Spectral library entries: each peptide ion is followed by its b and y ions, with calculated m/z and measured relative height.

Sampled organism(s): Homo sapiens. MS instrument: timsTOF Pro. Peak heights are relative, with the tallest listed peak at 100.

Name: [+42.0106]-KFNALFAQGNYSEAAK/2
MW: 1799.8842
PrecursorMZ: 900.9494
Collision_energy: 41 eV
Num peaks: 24
289.187 47 y3
318.181 70 b2
418.230 68 y4
432.224 49 b3
503.261 100 b4
505.262 25 y5
616.345 56 b5
668.325 82 y6
763.414 70 b6
782.368 60 y7
834.451 11 b7
839.389 95 y8
962.509 22 b8
967.448 43 y9
1038.485 41 y10
1133.574 25 b10
1185.553 40 y11
1296.637 70 b11
1298.638 75 y12
1369.675 14 y13
1383.669 59 b12
1483.718 50 y14
1512.712 60 b13
1630.786 28 y15

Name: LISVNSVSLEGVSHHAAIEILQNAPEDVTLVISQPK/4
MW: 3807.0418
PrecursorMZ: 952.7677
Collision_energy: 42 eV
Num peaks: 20
227.175 55 b2
244.166 44 y2
459.256 64 y4
527.319 38 b5
572.340 45 y5
663.369 100 y12^2
671.409 55 y6
784.493 34 y7
815.931 50 b16^2
851.450 41 b17^2
885.540 63 y8
907.992 10 b18^2
972.513 51 b19^2
984.609 38 y9
1029.055 23 b20^2
1099.636 22 y10
1206.648 70 b23^2
1242.166 49 b24^2
1325.731 60 y12
1512.786 53 b29^2

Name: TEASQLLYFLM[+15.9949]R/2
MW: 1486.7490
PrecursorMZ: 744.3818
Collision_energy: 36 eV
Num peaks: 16
231.098 37 b2
302.135 48 b3
322.154 25 y2
389.167 42 b4
435.238 31 y3
517.225 28 b5
582.307 77 y4
630.309 39 b6
743.393 77 b7
745.370 100 y5
858.454 53 y6
906.457 45 b8
971.538 31 y7
1099.597 34 y8
1186.629 43 y9
1257.666 14 y10

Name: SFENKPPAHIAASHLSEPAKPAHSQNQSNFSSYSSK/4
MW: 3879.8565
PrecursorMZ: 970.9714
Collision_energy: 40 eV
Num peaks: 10
321.177 64 y3
478.193 41 b4
484.240 100 y4
800.915 64 b15^2
884.898 93 y16^2
919.416 41 y8
984.464 13 y18^2
1134.506 74 y10
1141.028 76 y21^2
1197.570 55 y22^2

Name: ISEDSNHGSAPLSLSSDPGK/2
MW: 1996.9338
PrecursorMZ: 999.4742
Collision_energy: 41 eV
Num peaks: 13
301.187 100 y3
416.214 7 y4
503.246 16 y5
590.278 29 y6
646.268 17 b6
703.362 25 y7
783.327 14 b7
790.394 22 y8
927.380 8 b9
998.417 42 b10
1000.531 12 y10
1208.554 6 b12
1215.622 27 y13

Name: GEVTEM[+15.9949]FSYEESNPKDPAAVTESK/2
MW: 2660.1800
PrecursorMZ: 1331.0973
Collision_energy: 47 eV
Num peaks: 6
464.235 100 y4
563.304 46 y5
663.265 49 b6
802.430 43 y8
810.334 51 b7
917.457 74 y9

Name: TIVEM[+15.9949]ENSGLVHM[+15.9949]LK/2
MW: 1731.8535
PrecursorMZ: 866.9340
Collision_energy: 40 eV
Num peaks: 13
314.207 80 b3
407.232 55 y3
443.250 90 b4
544.291 100 y4
590.285 47 b5
643.360 69 y5
719.328 12 b6
756.444 94 y6
813.465 31 y7
900.497 58 y8
1014.540 28 y9
1143.583 31 y10
1326.636 37 b12